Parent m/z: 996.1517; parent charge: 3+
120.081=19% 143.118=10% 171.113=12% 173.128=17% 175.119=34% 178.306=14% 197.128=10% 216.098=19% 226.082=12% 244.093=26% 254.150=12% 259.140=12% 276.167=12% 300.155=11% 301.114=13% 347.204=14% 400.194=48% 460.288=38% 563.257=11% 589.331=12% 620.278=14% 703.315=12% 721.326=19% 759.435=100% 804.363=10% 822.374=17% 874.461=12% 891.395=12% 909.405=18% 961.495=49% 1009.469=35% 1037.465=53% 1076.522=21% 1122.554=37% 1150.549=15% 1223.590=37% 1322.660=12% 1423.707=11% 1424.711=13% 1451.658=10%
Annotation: 175.119 y1 | 276.167 y2 | 347.204 y3 | 460.288 y4 | 589.331 y5 | 759.435 y7 | 874.461 y8 | 961.495 y9 | 1076.522 y10 | 1223.590 y11 | 1322.660 y12 | 1423.707 y13 | 400.194 b3 | 563.257 b4 | 620.278 b5 | 721.326 b6 | 822.374 b7 | 909.405 b8 | 1037.465 b9 | 1150.549 b10 | 259.140 y2-NH3 | 703.315 b6-H2O | 804.363 b7-H2O | 891.395 b8-H2O | 1009.469 a9 | 1122.554 a10 | 143.118 int GL-CO | 171.113 int GL | 216.098 int SQ | 244.093 int QD | 300.155 int EGL | 301.114 int NEG | 120.081 imm F | 1424.711 y13 isotope
Hits: {"RQDYGTTSQINEGLTVFDSDGLELATR": "99%"}
Formula: C126H200N36O48; Share of listed intensity explained: 91%; Bond coverage: 20 of 26; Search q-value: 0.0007; Measured neutral mass: 2985.433 Da; Residues whose order the peaks leave open: R1-D3, N11-L14, G21-L22

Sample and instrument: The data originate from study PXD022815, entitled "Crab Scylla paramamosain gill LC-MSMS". Sample: Scylla paramamosain. Protein cleavage by trypsin. Recorded with HCD fragmentation (instrument: Orbitrap Fusion Lumos).